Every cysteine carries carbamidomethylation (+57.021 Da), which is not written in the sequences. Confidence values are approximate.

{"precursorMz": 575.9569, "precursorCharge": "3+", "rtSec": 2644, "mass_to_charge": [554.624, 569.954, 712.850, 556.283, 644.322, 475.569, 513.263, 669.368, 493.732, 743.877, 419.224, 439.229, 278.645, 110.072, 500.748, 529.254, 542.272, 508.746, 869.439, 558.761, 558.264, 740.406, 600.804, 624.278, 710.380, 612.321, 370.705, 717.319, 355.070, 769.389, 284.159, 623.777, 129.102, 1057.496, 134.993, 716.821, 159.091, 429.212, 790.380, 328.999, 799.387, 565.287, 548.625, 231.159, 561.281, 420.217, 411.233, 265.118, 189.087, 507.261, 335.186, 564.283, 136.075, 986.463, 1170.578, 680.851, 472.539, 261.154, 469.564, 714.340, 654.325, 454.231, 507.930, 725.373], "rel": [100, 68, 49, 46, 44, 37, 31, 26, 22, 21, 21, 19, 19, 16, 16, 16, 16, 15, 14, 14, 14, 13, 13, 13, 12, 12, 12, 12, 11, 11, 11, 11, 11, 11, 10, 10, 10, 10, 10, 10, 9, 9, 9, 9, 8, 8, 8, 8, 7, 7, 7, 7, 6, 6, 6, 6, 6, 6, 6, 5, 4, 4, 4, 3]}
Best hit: TSLHSALM[Oxidation]EAIHSAGGK
Est. probability: 0.99
Explained intensity: 75% | Cleavages seen: 14 of 16 | Source protein: Protein cordon-bleu (COBL, O75128) | Protein positions: 1107-1123 | Observed mass: 1724.849 Da | Stretches of unproven order: S13-A14
Fragment ions:
mz,ion
110.072,immonium H
129.102,y1-H2O
189.087,b2
261.154,y3
278.645,y6²⁺
284.159,b3-H2O
335.186,y7²⁺
370.705,y8²⁺
411.233,a4
419.224,y5
429.212,b8²⁺
439.229,b4
475.569,y14³⁺
493.732,b9²⁺
508.746,y10²⁺
513.263,y15³⁺
529.254,b10²⁺
542.272,y16³⁺
554.624,prec-CH4SO³⁺
556.283,y6
565.287,y11²⁺
569.954,prec-H2O³⁺
600.804,y12²⁺
612.321,y13-CH4SO²⁺
644.322,y13²⁺
654.325,b12²⁺
669.368,y7
680.851,y14-CH4SO²⁺
710.380,b7
712.850,y14²⁺
740.406,y8
769.389,y15²⁺
790.380,b16²⁺
869.439,y9
986.463,b9
1057.496,b10
1170.578,b11

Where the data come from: Material from Homo sapiens was analysed. Peptides were fragmented with HCD.